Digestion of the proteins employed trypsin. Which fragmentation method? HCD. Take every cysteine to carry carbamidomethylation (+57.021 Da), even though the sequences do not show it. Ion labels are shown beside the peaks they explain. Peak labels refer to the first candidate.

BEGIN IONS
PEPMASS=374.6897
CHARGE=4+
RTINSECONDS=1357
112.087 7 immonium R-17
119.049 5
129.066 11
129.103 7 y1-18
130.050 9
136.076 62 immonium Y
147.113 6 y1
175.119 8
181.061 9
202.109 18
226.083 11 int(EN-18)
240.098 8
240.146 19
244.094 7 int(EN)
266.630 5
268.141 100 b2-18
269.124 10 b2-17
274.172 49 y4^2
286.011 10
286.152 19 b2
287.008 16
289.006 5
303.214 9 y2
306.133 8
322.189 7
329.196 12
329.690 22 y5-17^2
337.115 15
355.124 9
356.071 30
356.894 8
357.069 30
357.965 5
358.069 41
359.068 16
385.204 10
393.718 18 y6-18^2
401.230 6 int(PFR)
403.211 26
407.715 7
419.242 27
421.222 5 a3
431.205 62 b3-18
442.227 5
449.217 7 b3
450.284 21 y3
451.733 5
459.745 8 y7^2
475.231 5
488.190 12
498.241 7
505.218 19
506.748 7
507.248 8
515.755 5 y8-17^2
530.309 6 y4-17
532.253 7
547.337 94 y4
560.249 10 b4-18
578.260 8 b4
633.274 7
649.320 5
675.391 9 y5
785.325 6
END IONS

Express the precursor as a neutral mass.
M = (m/z − 1.00728) × 4 = 1494.730 Da.

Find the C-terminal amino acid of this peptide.
K, that is, lysine.

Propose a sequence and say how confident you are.
ERYENEQPFRK
Confidence: very high